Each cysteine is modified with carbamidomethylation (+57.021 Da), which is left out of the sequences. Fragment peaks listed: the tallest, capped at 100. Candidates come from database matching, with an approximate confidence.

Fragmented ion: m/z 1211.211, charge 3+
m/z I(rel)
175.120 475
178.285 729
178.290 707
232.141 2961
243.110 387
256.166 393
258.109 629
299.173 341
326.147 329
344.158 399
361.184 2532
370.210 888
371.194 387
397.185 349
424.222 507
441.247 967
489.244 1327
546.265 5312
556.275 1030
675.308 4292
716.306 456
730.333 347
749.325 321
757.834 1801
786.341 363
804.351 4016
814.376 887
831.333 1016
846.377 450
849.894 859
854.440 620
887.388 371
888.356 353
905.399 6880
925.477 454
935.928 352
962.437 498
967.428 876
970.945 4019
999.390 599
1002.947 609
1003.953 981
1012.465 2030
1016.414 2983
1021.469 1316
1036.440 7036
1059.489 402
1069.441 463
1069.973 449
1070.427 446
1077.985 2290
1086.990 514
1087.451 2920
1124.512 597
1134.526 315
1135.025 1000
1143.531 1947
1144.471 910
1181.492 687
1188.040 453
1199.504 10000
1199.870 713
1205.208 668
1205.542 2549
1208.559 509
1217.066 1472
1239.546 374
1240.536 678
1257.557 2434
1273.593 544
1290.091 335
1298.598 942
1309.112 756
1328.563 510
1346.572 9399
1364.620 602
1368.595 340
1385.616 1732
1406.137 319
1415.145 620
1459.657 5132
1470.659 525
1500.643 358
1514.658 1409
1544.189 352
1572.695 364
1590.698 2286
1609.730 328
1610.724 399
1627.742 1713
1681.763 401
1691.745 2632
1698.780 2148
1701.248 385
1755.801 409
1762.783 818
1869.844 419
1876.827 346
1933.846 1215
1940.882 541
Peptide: AALNADCDGQAGLQELAGNATMLFYMTEEGQEGR
Probability: 99%
Close rivals: none in contention
Elemental formula: C150H235N43O56S3
Bond coverage: 31 of 33
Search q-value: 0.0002
Protein match: 1,4-dihydroxy-2-naphthoyl-CoA synthase (menB, P0ABU0)
Location: 234-267
Measured neutral mass: 3630.611 Da
Peaks accounted for: 175.120 [y(1)], 232.141 [y(2)], 243.110 [AGN internal], 256.166 [b(3)], 258.109 [QE internal], 299.173 [ALN internal], 344.158 [y(3)-17], 361.184 [y(3)], 370.210 [b(4)], 371.194 [LQE internal], 424.222 [b(5)-17], 441.247 [b(5)], 489.244 [y(4)], 546.265 [y(5)], 556.275 [b(6)], 675.308 [y(6)], 716.306 [b(7)], 730.333 [y(12)(2+)], 786.341 [y(7)-18], 804.351 [y(7)], 831.333 [b(8)], 846.377 [y(14)(2+)], 887.388 [y(8)-18], 888.356 [b(9)], 905.399 [y(8)], 967.428 [y(17)(2+)], 999.390 [b(10)-17], 1002.947 [y(18)(2+)], 1016.414 [b(10)], 1036.440 [y(9)], 1059.489 [y(19)(2+)], 1069.441 [b(11)-18], 1070.427 [b(11)-17], 1087.451 [b(11)], 1144.471 [b(12)], 1181.492 [y(10)-18], 1188.040 [y(21)(2+)], 1199.504 [y(10)], 1205.208 [parent-18(3+)], 1205.542 [parent-17(3+)], 1239.546 [b(13)-18], 1240.536 [b(13)-17], 1257.557 [b(13)], 1328.563 [y(11)-18], 1346.572 [y(11)], 1368.595 [b(14)-17], 1385.616 [b(14)], 1459.657 [y(12)], 1514.658 [b(15)], 1572.695 [y(13)-18], 1590.698 [y(13)], 1609.730 [b(16)-18], 1610.724 [b(16)-17], 1627.742 [b(16)], 1681.763 [b(17)-17], 1691.745 [y(14)], 1698.780 [b(17)], 1755.801 [b(18)], 1762.783 [y(15)], 1869.844 [b(19)], 1876.827 [y(16)], 1933.846 [y(17)], 1940.882 [b(20)]

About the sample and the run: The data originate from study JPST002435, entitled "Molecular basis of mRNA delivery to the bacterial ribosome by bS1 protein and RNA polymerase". The sample is from Escherichia coli. Digested with trypsin. The mass spectrometer used was Orbitrap Fusion Lumos, with HCD as the fragmentation method.